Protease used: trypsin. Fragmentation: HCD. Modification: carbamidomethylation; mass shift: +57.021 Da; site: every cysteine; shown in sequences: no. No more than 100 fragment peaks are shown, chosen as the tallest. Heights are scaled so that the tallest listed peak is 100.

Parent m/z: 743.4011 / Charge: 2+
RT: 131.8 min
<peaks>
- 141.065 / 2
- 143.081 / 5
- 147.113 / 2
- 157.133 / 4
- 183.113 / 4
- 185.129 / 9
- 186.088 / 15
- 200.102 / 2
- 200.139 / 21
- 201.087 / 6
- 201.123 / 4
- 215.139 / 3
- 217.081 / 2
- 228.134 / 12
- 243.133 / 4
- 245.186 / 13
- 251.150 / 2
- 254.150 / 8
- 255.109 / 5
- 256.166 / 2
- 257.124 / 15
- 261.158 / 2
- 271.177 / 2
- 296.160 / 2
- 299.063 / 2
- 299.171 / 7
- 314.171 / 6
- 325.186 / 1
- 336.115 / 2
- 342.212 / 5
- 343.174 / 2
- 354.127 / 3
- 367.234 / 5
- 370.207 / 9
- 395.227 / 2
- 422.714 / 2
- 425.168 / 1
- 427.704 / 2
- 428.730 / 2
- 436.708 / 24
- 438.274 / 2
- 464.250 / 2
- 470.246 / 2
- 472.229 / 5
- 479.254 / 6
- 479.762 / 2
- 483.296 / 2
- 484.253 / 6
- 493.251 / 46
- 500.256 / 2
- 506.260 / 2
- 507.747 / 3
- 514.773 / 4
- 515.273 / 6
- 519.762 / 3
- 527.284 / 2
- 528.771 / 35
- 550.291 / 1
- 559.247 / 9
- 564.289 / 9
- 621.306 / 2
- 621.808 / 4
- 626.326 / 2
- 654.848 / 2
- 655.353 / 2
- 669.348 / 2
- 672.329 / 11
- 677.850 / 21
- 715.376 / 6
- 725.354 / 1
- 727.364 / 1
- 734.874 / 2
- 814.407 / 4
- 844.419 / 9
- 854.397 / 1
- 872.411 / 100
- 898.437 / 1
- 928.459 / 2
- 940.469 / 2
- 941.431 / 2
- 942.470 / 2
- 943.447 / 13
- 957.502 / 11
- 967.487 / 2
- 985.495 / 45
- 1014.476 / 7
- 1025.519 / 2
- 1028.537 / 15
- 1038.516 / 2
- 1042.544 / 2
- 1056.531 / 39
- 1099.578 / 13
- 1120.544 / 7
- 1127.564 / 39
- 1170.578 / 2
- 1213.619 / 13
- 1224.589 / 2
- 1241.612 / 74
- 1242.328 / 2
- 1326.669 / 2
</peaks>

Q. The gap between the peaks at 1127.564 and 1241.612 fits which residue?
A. The spacing of 114.048 matches asparagine (N), whose residue mass is 114.043.

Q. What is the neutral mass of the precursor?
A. Evaluating 2 × (m/z − 1.00728) gives 1484.788 Da.

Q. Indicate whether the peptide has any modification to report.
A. Nope.

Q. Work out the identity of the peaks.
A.
245.186,y2
343.174,b3
559.247,b5
672.329,b6
872.411,b8
436.708,b8(2+)
985.495,b9
493.251,b9(2+)
1056.531,b10
528.771,b10(2+)
1127.564,b11
564.289,b11(2+)
1241.612,b12
621.306,b12(2+)
677.850,b13(2+)
725.354,b7-18
854.397,b8-18
427.704,b8-18(2+)
967.487,b9-18
1038.516,b10-18
519.762,b10-18(2+)
1224.589,b12-17
844.419,a8
957.502,a9
1028.537,a10
1099.578,a11
1213.619,a12
143.081,internal AA
157.133,internal LA-28
185.129,internal LA
186.088,internal AN
200.139,internal NI-28
201.087,internal AE
215.139,internal EL-28
217.081,internal SE
228.134,internal NI
243.133,internal EL
256.166,internal LAA
257.124,internal AAN
296.160,internal ELA-18
299.171,internal ANI
314.171,internal ELA
370.207,internal LAAN

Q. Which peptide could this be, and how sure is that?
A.
1. GERSELAELAANIL (99%)

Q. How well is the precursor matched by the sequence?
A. Expected m/z 743.3990; deviation +2.8 ppm.